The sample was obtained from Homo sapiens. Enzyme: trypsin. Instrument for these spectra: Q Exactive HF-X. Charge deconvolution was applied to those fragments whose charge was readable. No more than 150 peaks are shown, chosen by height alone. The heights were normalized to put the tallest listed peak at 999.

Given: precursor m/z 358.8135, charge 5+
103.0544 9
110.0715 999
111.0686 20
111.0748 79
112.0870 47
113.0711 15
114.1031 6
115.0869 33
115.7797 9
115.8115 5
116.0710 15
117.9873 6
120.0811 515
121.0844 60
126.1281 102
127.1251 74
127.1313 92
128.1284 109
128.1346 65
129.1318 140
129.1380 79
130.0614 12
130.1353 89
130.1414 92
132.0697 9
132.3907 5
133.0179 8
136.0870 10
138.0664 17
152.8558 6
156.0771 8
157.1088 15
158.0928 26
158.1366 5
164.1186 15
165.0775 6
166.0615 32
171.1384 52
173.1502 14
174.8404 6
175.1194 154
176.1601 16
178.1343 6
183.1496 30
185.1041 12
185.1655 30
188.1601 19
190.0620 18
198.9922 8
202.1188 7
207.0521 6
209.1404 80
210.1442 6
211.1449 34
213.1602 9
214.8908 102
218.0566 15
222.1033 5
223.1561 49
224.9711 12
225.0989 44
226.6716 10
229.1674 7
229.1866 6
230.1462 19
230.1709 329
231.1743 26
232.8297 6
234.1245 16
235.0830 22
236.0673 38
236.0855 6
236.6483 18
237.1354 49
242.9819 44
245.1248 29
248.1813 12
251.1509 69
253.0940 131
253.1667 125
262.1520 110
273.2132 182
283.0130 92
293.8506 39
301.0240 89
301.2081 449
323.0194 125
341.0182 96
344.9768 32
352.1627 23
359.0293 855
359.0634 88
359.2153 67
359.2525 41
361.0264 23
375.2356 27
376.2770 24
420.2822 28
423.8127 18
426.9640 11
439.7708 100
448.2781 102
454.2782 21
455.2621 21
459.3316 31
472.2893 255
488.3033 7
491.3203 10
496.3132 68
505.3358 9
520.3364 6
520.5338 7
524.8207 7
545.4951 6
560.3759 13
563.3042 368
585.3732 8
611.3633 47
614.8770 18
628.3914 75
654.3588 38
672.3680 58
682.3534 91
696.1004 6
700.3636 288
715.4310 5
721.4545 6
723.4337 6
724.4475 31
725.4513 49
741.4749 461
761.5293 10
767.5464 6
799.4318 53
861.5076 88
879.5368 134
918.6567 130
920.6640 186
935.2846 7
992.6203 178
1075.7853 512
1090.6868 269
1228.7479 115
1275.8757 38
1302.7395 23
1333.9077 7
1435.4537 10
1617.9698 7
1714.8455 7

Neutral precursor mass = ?
M = (m/z − 1.00728) × 5 = 1789.031 Da.

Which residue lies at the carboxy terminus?
It is arginine (R).

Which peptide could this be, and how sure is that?
(tmt)-AFDHVLHLRPLSR [0.99]

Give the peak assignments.
110.0715 (imm H), 120.0811 (imm F), 741.4749 (y6), 301.2081 (b1), 563.3042 (b3), 230.1709 (tag ion), 700.3636 (b4), 1090.6868 (y9), 472.2893 (y4), 273.2132 (a1), 175.1194 (y1), 129.1318 (tag reporter), 253.0940 (int DH), 262.1520 (y2), 128.1284 (tag reporter), 126.1281 (tag reporter), 448.2781 (b2), 439.7708 (y7^2+), 130.1414 (tag reporter), 127.1313 (tag reporter), 682.3534 (b4-18), 130.1353 (tag reporter), 861.5076 (y7-17), 209.1404 (int HV-28), 129.1380 (tag reporter), 111.0748 (imm H isotope), 628.3914 (y5), 127.1251 (tag reporter), 251.1509 (int LH), 496.3132 (y8^2+), 128.1346 (tag reporter), 121.0844 (imm F isotope), 672.3680 (a4), 799.4318 (b5), 223.1561 (int LH-28), 237.1354 (int HV), 611.3633 (y5-17), 112.0870 (imm R-17), 225.0989 (int DH-28), 211.1449 (int PL), 724.4475 (y6-17), 185.1655 (int VL-28), 183.1496 (int PL-28), 245.1248 (y2-17), 420.2822 (a2), 375.2356 (y3), 158.0928 (y1-17), 231.1743 (tag ion isotope), 352.1627 (int DHV), 455.2621 (y4-17), 454.2782 (y4-18), 236.6483 (y4^2+), 157.1088 (y1-18), 213.1602 (int VL), 520.3364 (int LHLR), 210.1442 (int HV-28 isotope)

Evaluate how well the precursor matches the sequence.
theoretical_mz=358.8136; error=-0.2 ppm.

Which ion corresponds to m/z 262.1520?
What appears at m/z 262.1520 is y2, namely the last 2 residues (SR), charge 1+.

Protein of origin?
Nucleolar protein 6 (NOL6, Q9H6R4), residues 469 to 481.